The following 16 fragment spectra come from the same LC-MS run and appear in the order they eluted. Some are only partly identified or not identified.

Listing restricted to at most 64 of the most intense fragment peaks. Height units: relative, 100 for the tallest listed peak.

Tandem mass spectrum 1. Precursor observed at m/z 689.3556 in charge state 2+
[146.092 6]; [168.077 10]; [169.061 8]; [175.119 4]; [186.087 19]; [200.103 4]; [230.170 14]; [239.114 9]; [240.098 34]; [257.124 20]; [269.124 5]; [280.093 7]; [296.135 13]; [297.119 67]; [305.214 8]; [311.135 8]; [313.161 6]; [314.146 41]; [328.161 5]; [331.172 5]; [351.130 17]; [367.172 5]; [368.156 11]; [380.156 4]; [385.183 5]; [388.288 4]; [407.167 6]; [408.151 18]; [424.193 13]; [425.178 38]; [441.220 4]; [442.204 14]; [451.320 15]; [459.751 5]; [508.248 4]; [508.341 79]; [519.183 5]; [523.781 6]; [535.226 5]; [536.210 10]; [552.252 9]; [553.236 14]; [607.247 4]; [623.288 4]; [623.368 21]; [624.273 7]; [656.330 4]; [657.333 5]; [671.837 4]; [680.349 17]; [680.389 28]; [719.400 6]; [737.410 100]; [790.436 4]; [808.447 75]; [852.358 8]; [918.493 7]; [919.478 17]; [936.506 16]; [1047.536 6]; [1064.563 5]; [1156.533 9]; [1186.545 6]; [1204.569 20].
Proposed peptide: QGQQQAGGDGK[TMTpro] (confidence 0.99)
Mass error: -0.2 ppm
Matched peaks:
  737.41 y5
  508.34 y2
  808.45 y6
  297.12 b3-NH3
  314.15 b3
  425.18 b4-NH3
  680.39 y4
  623.37 y3
  257.12 int QQ
  186.09 b2
  919.48 y7-NH3
  680.35 precursor-H2O²⁺
  936.51 y7
  451.32 y1
  553.24 b5-NH3
  442.20 b4
  424.19 b4-H2O
  296.14 b3-H2O
  168.08 b2-H2O
  552.25 b5-H2O
  169.06 b2-NH3
  852.36 b9-H2O
  305.21 whole tag
  918.49 y7-H2O
  624.27 b6-NH3
  523.78 y8-H2O²⁺
  1047.54 y8-NH3
  719.40 y5-H2O
  459.75 y7-H2O²⁺
  1064.56 y8
  328.16 int QQA
  385.18 int QQQ
  790.44 y6-H2O
  623.29 b6-H2O
  200.10 int QA

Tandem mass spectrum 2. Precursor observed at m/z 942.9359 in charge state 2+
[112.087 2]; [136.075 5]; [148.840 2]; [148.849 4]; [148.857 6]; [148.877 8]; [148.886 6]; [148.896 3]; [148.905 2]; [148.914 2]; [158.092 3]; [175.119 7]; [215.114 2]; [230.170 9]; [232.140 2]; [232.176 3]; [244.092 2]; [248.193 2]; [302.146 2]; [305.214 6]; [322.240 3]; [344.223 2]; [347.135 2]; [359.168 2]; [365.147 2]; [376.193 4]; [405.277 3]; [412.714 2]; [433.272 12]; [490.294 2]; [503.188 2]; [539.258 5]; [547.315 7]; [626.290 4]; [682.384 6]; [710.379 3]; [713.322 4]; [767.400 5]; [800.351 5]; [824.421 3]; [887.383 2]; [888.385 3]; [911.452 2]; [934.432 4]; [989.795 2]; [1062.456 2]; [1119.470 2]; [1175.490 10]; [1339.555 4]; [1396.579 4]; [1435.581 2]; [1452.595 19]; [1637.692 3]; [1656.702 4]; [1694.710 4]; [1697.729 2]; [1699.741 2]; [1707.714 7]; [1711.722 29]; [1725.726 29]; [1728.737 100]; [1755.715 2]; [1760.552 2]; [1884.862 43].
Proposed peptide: [TMTpro]-QGGYGGSSSSSSYGSGR (confidence 0.99)
Mass error: +0.1 ppm
Matched peaks:
  1884.86 precursor
  1452.60 y16
  433.27 b1
  1175.49 y13
  547.32 b3
  175.12 y1
  305.21 whole tag
  682.38 a4
  800.35 y8
  539.26 y5
  136.08 imm(Y)
  767.40 b5
  376.19 y4
  626.29 y6
  713.32 y7
  405.28 a1
  158.09 y1-NH3
  710.38 b4
  824.42 b6
  1435.58 y16-NH3
  215.11 y2-NH3
  490.29 b2
  359.17 y4-NH3
  232.14 y2
  911.45 b7
  887.38 y9
  365.15 int YGGS
  302.15 y3-NH3
  112.09 imm(R-NH3)

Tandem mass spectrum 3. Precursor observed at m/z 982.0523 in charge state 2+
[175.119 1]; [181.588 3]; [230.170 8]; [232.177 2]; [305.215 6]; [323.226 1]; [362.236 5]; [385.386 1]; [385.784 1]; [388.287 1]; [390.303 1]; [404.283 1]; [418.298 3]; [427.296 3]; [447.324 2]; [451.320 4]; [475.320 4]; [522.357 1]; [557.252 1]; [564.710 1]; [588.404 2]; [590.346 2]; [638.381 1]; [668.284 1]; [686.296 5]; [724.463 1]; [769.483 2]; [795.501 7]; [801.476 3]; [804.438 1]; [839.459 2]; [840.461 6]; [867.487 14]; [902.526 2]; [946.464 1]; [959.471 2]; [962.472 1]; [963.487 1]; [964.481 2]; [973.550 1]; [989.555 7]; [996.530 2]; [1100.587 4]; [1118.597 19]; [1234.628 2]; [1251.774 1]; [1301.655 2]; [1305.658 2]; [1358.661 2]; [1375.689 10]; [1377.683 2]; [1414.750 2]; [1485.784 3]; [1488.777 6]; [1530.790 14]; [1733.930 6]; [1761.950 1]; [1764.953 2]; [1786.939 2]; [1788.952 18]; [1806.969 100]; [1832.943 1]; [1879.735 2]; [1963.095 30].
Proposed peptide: not identified

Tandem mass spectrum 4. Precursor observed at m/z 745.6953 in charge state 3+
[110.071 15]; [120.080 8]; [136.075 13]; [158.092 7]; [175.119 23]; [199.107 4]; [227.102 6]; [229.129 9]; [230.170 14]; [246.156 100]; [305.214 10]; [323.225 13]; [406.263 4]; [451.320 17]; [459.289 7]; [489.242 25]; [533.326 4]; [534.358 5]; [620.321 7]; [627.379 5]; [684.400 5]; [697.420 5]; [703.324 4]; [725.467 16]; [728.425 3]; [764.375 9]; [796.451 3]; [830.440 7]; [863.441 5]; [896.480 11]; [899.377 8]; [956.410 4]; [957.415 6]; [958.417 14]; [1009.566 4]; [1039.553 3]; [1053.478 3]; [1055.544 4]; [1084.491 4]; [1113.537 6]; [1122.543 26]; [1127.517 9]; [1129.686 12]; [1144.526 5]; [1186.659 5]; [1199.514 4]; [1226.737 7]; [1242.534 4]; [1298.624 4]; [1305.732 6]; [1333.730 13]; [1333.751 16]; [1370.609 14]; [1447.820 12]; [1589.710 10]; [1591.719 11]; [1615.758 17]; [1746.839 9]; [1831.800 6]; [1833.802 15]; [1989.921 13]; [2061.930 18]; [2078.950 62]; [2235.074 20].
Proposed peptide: [TMTpro]-AEDGSVIDYELIDQDAR plus a sodium ion in place of a proton (+21.982 Da), site not determined (confidence 0.90)
Matched peaks:
  246.16 y2
  1122.54 y9
  489.24 y4
  175.12 y1
  2235.07 precursor
  1615.76 y14
  1989.92 b15
  136.08 imm(Y)
  305.21 whole tag
  764.38 b5
  229.13 y2-NH3
  1746.84 b13
  620.32 b3
  158.09 y1-NH3
  830.44 y7
  1113.54 b8
  863.44 b6
  1242.53 y10-NH3

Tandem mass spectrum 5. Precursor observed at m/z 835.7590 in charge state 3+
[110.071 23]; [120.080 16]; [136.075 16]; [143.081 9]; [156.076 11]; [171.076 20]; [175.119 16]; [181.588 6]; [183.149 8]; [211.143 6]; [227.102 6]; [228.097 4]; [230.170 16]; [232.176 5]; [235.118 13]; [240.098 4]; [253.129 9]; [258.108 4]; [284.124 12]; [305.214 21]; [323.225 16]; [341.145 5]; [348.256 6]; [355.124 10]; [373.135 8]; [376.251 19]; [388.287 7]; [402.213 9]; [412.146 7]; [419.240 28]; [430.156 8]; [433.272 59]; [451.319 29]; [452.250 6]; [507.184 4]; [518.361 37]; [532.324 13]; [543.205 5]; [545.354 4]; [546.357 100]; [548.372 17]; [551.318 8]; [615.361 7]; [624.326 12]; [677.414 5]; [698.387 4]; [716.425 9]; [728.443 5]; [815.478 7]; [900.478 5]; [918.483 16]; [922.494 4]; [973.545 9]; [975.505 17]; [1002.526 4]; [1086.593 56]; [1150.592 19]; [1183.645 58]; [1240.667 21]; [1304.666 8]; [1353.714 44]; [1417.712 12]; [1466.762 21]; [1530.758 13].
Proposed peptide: [TMTpro]-AGLP[Oxidation]GSDGP[Oxidation]P[Oxidation]GPP[Oxidation]GTSLM[Oxidation]LPFR (confidence 0.70); something unlisted (confidence 0.30)
Matched peaks:
  546.36 b3
  433.27 b2
  1183.65 y11-CH4SO
  1086.59 y10-CH4SO
  1353.71 y13-CH4SO
  518.36 a3
  419.24 y3
  1466.76 y14-CH4SO
  305.21 whole tag
  1240.67 y12-CH4SO
  171.08 int P[Oxidation]G
  1150.59 y10
  376.25 b1
  975.51 b8
  918.48 b7
  120.08 imm(F)
  175.12 y1
  532.32 y4
  1530.76 y14
  284.12 int GP[Oxidation]P[Oxidation]
  624.33 y11²⁺
  1417.71 y13
  973.55 y9-CH4SO
  143.08 int P[Oxidation]G-CO
  716.43 b5
  402.21 y3-NH3
  183.15 int LP-CO
  1304.67 y12
  373.14 int P[Oxidation]GSD
  430.16 int P[Oxidation]GSDG
  615.36 y5-CH4SO
  815.48 y7-CH4SO
  348.26 a1
  211.14 int LP
  227.10 int P[Oxidation]P[Oxidation]
  900.48 b7-H2O
  728.44 y6-CH4SO
  341.15 int GP[Oxidation]P[Oxidation]G
  543.21 int P[Oxidation]GSDGP[Oxidation]
  240.10 int P[Oxidation]GS-H2O
  258.11 int P[Oxidation]GS

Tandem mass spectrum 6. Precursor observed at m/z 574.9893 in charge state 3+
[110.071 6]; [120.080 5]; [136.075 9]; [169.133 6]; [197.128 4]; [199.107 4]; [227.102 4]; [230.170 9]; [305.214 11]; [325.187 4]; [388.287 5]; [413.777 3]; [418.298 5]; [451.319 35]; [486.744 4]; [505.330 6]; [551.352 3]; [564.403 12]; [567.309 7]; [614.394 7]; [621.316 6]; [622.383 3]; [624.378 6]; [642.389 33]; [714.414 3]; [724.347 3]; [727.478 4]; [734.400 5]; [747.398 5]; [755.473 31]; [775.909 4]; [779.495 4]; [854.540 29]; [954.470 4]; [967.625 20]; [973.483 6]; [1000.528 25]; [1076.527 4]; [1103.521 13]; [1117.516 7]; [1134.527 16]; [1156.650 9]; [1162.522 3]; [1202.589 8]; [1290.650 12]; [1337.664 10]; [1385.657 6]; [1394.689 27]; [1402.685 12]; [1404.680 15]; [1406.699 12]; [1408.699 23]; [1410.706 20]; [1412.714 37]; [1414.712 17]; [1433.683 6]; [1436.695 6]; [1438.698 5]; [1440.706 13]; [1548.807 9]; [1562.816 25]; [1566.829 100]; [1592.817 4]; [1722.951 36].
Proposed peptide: no reliable match

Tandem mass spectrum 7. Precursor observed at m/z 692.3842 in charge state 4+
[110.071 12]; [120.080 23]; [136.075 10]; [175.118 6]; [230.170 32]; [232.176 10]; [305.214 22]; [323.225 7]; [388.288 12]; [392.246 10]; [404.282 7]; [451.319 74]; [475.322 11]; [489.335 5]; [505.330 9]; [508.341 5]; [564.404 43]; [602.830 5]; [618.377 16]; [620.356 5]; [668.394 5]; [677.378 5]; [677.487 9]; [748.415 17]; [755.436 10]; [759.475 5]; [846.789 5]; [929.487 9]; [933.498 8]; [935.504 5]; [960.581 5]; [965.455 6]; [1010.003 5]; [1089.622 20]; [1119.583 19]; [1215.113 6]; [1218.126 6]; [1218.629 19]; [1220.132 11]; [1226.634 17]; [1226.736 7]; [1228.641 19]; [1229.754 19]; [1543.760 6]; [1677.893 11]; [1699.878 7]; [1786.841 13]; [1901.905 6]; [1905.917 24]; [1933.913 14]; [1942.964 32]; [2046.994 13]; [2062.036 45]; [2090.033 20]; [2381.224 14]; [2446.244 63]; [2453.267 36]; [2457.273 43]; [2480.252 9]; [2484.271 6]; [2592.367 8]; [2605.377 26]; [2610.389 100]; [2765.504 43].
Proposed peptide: no reliable match

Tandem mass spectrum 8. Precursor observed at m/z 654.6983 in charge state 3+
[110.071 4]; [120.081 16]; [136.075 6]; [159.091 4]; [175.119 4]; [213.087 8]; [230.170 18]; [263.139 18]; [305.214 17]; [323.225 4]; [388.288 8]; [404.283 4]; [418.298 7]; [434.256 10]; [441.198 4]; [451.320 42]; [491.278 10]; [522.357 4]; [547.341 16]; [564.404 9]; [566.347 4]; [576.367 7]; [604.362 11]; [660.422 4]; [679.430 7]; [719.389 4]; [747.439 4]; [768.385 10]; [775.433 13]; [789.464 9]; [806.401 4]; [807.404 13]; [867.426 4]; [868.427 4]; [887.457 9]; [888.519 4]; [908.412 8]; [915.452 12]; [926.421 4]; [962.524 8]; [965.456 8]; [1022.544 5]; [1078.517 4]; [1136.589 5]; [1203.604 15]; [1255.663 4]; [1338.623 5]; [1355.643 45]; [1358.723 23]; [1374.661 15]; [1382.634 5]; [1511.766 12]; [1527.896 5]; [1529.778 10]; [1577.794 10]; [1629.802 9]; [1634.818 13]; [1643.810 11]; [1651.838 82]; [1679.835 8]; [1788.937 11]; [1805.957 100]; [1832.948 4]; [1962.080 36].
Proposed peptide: [TMTpro]-EGIPALDNFLDK[TMTpro] and a sodium ion in place of a proton (+21.982 Da), position not fixed by the fragments (confidence 0.90)
Matched peaks:
  451.32 y1
  1962.08 precursor
  1358.72 y9
  305.21 whole tag
  120.08 imm(F)
  1511.77 b11
  604.36 b3
  434.26 b1
  491.28 b2
  679.43 y3
  576.37 a3
  1022.54 b7
  1136.59 b8
  566.35 y2

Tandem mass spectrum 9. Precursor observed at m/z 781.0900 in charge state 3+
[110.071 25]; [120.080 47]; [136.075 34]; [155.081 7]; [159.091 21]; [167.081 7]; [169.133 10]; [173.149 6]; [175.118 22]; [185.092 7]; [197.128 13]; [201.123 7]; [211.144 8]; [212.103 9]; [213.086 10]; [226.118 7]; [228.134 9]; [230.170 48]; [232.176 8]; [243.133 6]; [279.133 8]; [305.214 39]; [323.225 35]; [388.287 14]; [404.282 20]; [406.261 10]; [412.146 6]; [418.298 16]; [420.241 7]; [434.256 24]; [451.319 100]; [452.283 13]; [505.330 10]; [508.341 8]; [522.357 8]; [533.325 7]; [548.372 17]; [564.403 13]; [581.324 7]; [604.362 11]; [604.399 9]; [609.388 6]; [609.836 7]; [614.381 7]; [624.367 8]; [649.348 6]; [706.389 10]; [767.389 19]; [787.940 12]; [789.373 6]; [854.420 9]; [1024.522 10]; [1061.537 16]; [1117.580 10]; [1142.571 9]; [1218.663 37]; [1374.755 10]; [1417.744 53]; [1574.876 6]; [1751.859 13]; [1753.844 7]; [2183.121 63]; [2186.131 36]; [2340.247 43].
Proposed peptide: [TMTpro]-EFADSLGVPFLETSAK[TMTpro] + a sodium ion in place of a proton (+21.982 Da) (site open) (confidence 0.90)
Matched peaks:
  451.32 y1
  120.08 imm(F)
  305.21 whole tag
  1218.66 y8
  434.26 b1
  767.39 b4
  787.94 y12²⁺
  1374.76 y10
  406.26 a1
  1024.52 b7
  505.33 y2-NH3
  854.42 b5
  522.36 y2
  624.37 a3
  609.84 y8²⁺
  581.32 b2
  1574.88 y12
  609.39 y3

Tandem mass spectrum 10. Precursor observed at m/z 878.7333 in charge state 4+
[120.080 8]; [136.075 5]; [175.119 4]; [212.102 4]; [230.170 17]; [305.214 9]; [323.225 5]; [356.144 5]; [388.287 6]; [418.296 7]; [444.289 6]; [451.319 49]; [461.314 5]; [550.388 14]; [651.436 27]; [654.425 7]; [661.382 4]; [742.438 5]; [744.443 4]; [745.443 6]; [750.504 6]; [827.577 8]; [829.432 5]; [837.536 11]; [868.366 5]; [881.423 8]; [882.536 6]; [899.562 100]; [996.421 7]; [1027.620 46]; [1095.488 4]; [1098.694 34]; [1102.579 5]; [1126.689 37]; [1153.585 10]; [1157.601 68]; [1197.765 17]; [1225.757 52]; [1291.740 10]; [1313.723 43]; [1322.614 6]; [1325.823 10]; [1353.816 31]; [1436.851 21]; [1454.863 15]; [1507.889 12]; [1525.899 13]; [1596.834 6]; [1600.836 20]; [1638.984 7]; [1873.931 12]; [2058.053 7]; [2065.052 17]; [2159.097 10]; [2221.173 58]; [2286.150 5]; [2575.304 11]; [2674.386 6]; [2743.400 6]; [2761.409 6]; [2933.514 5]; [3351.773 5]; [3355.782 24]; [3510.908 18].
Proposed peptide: [TMTpro]-RPLIDQVVQTALSETQDPEEVSVTVK[TMTpro] with a sodium ion in place of a proton (+21.982 Da); the site is not settled (confidence 0.90)
Matched peaks:
  899.56 b5
  1225.76 b8
  451.32 y1
  1027.62 b6
  1313.72 y9
  1126.69 b7
  1098.69 a7
  1353.82 b9
  651.44 y3
  1436.85 b10-H2O
  1197.77 a8
  1454.86 b10
  550.39 y2
  1525.90 b11
  1507.89 b11-H2O
  1873.93 y14
  837.54 y5
  2159.10 y17
  1325.82 a9
  305.21 whole tag
  1638.98 b12
  654.43 b3-NH3
  2058.05 y16
  750.50 y4
  882.54 b5-NH3
  461.31 b1
  829.43 y12²⁺

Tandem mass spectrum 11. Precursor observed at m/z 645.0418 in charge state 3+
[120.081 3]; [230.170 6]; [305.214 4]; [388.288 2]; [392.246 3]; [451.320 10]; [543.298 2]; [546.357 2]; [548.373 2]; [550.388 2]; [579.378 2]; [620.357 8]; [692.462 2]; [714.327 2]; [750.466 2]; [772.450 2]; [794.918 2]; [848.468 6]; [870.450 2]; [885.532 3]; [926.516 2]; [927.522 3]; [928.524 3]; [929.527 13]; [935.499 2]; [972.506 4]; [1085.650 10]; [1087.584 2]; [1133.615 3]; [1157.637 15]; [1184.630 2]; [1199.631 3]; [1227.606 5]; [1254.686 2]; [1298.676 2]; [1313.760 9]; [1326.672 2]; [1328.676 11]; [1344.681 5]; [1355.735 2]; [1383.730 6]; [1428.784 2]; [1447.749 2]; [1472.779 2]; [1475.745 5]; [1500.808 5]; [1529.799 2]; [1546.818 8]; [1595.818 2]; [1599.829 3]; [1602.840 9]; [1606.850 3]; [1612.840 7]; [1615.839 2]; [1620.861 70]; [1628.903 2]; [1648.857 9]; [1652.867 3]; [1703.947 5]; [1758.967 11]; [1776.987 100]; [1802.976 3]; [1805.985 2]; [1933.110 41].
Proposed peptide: unidentified

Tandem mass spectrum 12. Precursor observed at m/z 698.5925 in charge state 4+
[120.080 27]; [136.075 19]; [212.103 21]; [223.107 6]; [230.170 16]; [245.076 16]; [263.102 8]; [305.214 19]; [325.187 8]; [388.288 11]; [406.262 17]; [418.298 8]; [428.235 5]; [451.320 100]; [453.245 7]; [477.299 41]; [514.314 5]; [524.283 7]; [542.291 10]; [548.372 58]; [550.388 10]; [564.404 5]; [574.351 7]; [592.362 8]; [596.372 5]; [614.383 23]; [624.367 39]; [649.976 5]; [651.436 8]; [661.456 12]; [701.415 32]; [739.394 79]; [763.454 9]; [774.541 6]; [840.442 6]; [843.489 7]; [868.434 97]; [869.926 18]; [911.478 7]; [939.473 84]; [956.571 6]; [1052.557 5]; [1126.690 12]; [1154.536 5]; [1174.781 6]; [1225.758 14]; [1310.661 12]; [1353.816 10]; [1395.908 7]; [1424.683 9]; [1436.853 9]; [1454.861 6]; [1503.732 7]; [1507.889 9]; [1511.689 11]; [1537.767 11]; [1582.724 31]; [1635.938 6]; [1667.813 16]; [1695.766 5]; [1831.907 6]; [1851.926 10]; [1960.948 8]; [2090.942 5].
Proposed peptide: [TMTpro]-TAFDEAIAELDTLNEDSYK[TMTpro] with a calcium ion in place of two protons (+37.947 Da) (unlocalised) (confidence 0.90)
Matched peaks:
  451.32 y1
  868.43 b5
  939.47 b6
  739.39 b4
  477.30 b2
  624.37 b3
  701.42 y3
  120.08 imm(F)
  614.38 y2
  136.08 imm(Y)
  305.21 whole tag
  406.26 b1
  245.08 int DE
  263.10 int FD
  911.48 a6
  840.44 a5
  596.37 a3
  2090.94 b16
  1052.56 b7

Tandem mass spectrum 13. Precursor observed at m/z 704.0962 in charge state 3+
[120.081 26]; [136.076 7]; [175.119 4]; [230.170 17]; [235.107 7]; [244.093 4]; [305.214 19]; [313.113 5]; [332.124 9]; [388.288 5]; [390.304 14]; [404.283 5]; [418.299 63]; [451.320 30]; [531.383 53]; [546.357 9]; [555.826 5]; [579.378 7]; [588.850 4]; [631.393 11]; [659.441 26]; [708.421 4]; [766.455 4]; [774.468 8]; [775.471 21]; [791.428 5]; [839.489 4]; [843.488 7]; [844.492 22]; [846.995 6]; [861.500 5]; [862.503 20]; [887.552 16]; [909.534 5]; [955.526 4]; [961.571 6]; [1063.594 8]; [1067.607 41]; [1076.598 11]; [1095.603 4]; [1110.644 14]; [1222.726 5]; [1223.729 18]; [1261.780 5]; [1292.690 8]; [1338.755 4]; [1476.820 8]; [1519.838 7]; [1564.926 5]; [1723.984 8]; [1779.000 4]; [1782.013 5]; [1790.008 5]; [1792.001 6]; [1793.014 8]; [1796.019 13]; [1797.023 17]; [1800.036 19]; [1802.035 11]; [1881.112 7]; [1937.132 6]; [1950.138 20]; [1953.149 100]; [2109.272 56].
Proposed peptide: unassigned

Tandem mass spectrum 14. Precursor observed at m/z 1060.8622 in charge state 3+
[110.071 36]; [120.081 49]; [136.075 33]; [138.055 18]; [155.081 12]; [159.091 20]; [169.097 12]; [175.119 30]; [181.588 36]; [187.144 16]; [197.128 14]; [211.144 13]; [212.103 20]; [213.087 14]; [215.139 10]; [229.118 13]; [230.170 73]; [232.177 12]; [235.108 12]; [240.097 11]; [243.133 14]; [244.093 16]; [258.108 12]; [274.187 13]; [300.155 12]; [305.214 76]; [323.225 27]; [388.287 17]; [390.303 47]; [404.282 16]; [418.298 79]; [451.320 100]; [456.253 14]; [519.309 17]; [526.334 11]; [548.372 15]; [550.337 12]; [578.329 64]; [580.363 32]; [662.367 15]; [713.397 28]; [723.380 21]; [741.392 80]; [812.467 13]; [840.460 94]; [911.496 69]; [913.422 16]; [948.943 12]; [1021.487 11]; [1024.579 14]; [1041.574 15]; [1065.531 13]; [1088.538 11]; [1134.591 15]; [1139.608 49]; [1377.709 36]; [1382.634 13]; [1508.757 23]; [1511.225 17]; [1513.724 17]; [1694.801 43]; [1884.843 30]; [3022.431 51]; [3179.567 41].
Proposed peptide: none found

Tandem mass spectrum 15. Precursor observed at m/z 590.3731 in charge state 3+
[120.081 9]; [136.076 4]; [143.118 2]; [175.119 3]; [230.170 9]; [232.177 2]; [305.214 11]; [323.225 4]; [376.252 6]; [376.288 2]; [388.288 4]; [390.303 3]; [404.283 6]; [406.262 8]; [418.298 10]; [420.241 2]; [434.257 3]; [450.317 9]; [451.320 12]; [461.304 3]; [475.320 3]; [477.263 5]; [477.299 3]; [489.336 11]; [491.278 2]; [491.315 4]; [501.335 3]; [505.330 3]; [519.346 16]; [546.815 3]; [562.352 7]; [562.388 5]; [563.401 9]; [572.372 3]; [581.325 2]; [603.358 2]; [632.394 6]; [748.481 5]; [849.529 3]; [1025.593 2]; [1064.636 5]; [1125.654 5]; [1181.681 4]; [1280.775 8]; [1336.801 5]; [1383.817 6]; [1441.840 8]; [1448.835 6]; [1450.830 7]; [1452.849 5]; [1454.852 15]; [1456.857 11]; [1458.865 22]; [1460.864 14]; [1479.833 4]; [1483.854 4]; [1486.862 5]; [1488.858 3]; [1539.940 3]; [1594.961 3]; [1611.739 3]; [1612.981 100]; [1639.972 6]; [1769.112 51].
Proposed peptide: none found

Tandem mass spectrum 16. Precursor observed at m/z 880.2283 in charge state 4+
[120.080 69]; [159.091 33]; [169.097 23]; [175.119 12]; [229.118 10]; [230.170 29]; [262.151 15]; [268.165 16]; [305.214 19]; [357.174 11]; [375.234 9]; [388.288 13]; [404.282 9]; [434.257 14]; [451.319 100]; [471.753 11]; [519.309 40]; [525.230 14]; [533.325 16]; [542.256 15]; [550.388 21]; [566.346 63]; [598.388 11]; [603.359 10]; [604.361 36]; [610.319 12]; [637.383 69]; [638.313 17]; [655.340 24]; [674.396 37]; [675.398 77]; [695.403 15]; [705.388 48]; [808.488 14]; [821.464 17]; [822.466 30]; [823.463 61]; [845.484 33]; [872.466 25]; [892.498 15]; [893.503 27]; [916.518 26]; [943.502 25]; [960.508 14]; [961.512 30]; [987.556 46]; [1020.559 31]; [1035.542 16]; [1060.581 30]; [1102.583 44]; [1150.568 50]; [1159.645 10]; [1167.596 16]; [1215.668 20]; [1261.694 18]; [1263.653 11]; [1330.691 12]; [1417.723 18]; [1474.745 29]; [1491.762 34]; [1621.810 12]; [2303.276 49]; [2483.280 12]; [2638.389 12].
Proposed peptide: [TMTpro]-LELAQYREVAAFAQFGSDLDAATQQLLSR selected as M+2 (confidence 0.85); something unlisted (confidence 0.15)
Matched peaks:
  120.08 imm(F)
  987.56 y9
  1102.58 y10
  845.48 y7
  1474.75 y14
  916.52 y8
  1215.67 y11
  305.21 whole tag
  1417.72 y13
  262.15 y2
  1621.81 y15
  1330.69 y12
  175.12 y1
  375.23 y3

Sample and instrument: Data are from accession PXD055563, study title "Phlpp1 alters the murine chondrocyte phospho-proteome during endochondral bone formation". The biological material was derived from Mus musculus. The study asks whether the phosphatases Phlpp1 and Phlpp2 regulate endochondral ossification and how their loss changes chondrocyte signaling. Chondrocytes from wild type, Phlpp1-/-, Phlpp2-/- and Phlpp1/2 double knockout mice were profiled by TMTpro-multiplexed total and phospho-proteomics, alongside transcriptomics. Experimental condition: material: chondrocytes; extract: total protein (unenriched); fraction: 06. Digestion: trypsin. Acquisition instrument: Orbitrap Fusion Lumos.